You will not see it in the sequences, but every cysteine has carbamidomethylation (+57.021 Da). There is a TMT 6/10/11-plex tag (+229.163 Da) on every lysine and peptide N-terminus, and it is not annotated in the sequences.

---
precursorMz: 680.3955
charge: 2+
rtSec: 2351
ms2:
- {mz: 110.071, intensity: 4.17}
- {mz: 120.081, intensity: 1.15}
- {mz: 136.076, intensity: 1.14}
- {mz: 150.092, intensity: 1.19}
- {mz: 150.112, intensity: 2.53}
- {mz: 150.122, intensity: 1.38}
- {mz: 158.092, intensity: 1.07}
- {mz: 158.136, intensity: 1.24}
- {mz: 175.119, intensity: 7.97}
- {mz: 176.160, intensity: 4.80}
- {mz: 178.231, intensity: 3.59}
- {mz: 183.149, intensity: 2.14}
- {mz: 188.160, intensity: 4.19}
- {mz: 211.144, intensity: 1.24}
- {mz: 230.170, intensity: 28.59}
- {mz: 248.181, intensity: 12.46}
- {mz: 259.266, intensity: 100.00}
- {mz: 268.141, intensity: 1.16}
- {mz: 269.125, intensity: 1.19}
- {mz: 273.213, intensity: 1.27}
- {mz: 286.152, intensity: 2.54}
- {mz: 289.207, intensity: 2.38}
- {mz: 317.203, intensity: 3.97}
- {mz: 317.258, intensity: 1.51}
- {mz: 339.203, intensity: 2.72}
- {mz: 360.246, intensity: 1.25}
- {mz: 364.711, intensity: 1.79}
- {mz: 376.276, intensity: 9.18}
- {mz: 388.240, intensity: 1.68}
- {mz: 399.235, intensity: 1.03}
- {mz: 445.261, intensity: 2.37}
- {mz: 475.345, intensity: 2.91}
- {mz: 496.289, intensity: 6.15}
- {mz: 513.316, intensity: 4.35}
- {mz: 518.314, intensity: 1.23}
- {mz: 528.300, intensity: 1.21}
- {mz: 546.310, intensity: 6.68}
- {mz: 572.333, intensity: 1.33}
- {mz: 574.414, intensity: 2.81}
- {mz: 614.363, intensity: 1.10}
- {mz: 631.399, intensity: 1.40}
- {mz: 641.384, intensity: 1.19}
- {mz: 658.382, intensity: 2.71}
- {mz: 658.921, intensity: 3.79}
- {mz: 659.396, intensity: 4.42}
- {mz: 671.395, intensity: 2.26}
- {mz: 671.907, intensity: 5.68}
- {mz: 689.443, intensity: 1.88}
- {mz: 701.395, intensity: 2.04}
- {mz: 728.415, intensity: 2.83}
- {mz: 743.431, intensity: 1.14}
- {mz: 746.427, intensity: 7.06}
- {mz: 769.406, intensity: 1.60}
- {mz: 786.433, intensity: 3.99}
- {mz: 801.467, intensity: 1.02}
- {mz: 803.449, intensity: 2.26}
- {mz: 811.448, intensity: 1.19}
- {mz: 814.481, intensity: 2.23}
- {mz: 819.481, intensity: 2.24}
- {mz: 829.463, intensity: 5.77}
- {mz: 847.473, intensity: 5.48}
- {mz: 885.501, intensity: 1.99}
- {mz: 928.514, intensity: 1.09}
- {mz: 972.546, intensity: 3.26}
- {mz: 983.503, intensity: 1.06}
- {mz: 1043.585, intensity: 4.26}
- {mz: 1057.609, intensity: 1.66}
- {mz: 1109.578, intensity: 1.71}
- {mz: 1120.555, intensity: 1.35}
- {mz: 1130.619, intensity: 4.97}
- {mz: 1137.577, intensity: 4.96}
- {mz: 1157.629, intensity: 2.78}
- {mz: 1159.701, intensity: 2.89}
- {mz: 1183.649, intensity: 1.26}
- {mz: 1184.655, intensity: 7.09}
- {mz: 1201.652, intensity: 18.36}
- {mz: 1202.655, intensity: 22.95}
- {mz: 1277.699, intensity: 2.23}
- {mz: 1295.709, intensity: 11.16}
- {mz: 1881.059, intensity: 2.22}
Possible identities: {"SAGTLSTPLQR": "99%"}
Mods: only the fixed ones | Calculated monoisotopic mass: 1358.7721 Da | Precursor error: +3.2 ppm | Matched intensity: 31% | Backbone bonds with an ion: 9 of 10 | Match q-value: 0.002 | From protein: Calcium-transporting ATPase (yloB, O34431) | Position in protein: 226-236 | Neutral mass: 1358.776 Da | Cleavage: one end was not made by the enzyme | Residues whose order the peaks leave open: P8-L9
Explained peaks: 158.09 -> y1-NH3 | 175.12 -> y1 | 230.17 -> tag ion | 286.15 -> y2-NH3 | 289.21 -> a1 | 317.20 -> b1 | 339.20 -> PLQ internal | 360.25 -> a2 | 388.24 -> b2 | 399.24 -> y3-NH3 | 445.26 -> b3 | 496.29 -> y4-NH3 | 513.32 -> y4 | 518.31 -> a4 | 528.30 -> b4-H2O | 546.31 -> b4 | 614.36 -> y5 | 631.40 -> a5 | 641.38 -> b5-H2O | 659.40 -> b5 | 671.40 -> precursor-H2O 2+ | 701.40 -> y6 | 728.42 -> b6-H2O | 746.43 -> b6 | 814.48 -> y7 | 819.48 -> a7 | 829.46 -> b7-H2O | 847.47 -> b7 | 972.55 -> y9 | 1043.59 -> y10 | 1057.61 -> b9

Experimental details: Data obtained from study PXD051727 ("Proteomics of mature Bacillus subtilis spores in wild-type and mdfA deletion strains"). The biological material was derived from Bacillus subtilis PY79. Recorded for this sample: strain: PY79; material: mature spores; extract: high pH reversed-phase peptide fraction; fraction: 5. Peptides were generated by digestion with trypsin. Which instrument? Orbitrap Fusion.